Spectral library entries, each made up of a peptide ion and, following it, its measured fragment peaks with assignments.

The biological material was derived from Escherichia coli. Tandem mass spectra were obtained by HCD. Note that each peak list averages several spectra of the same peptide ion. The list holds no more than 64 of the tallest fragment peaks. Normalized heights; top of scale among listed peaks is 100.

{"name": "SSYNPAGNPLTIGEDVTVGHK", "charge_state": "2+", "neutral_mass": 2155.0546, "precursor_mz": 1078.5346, "peak_mz": [169.098,183.150,195.089,211.145,212.103,226.119,229.156,230.114,244.130,278.114,284.172,314.172,320.125,341.193,383.231,409.245,428.214,440.258,452.179,527.285,532.208,541.311,603.246,638.351,640.380,660.267,677.291,755.413,757.286,774.305,791.334,834.468,844.446,851.480,852.485,852.951,853.453,865.477,884.457,941.470,1054.555,1061.546,1070.546,1155.601,1268.693,1347.730,1365.734,1479.786,1536.807,1607.853,1704.898], "abundance": [7.01,7.29,6.46,8.89,7.55,8.99,33.34,6.67,14.88,16.97,5.47,37.88,12.48,18.69,6.87,5.09,15.54,12.25,12.10,8.50,6.67,13.98,8.54,17.73,12.86,7.93,6.27,8.13,9.56,20.84,12.81,7.57,9.24,8.54,66.42,26.46,32.54,16.99,5.47,59.81,23.32,18.34,22.37,26.01,7.27,10.65,100.00,12.47,21.55,6.17,18.30], "ion": ["internal PA","internal PL-CO","internal GH","internal PL","internal NP","internal PAG","","","","internal YN","y2","","b3-H2O","y3","","","","","b4","","b5-NH3","y5","b6-NH3","","y6","b7-NH3","b7","y7","","b8-NH3","b8","","y17-NH3²⁺","","","y17²⁺","y17²⁺ 13C","","y8","y9","y10","","","y11","y12","y13-H2O","y13","y14","y15","y16","y17"]}
ID confidence: 99%